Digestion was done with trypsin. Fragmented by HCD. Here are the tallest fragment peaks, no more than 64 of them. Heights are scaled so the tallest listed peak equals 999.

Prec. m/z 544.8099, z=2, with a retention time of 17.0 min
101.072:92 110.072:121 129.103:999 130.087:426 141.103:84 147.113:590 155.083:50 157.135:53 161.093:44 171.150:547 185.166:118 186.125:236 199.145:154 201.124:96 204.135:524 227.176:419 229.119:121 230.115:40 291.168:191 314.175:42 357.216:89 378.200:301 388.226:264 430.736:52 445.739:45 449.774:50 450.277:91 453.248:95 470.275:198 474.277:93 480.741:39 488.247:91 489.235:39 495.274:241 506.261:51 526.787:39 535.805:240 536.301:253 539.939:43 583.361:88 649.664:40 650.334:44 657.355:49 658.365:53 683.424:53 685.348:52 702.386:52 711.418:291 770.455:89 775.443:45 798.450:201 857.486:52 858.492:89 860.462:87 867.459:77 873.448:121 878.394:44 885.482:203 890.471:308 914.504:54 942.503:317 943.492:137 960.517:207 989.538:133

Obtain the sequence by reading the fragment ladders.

The precursor at m/z 544.8099 with charge 2+ has a neutral mass of 1087.605 Da.

The y series is read from the C-terminus and starts from water plus a proton (19.018):
y1 147.113: +128.095 = K
y2 204.135: +57.022 = G
y3 291.168: +87.033 = S
y4 378.200: +87.032 = S
y5 506.261: +128.061 = Q
y7 775.443: +269.182 = a gap that could be L/I + R
y8 890.471: +115.028 = D
y9 989.538: +99.067 = V
Interval from the last y ion to the full peptide (MH+): 99.07 = V

We read the b series from the N-terminus, starting from a proton (1.007):
b2 199.145: +198.138 = possibly V + V
b3 314.175: +115.030 = D
b4 470.275: +156.100 = R
b5 583.361: +113.086 = L/I
b6 711.418: +128.057 = Q
b7 798.450: +87.032 = S
b8 885.482: +87.032 = S
b9 942.503: +57.021 = G
Beyond the last b ion, up to the whole peptide (MH+, less water): 128.10 = K

The spectrum matches VVDRIQSSGK, whose calculated mass is 1087.599 Da. Note that the steps do not separate L from I.

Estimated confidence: near certain
Matched peaks: imm. Q 101.072, y1-H2O+ 129.103, y1-NH3+ 130.087, y1+ 147.113, a2+ 171.150, y2-H2O+ 186.125, b2+ 199.145, y2+ 204.135, y3+ 291.168, b3+ 314.175, y4+ 378.200, y7++ 388.226, y8++ 445.739, b4-NH3+ 453.248, b4+ 470.275, y5-H2O+ 488.247, y5-NH3+ 489.235, y9++ 495.274, y5+ 506.261, p-H2O++ 535.805, p-NH3++ 536.301, b5+ 583.361, a6+ 683.424, b6+ 711.418, a7+ 770.455, y7+ 775.443, b7+ 798.450, a8+ 857.486, y8-NH3+ 873.448, b8+ 885.482, y8+ 890.471, a9+ 914.504, b9+ 942.503, y9+ 989.538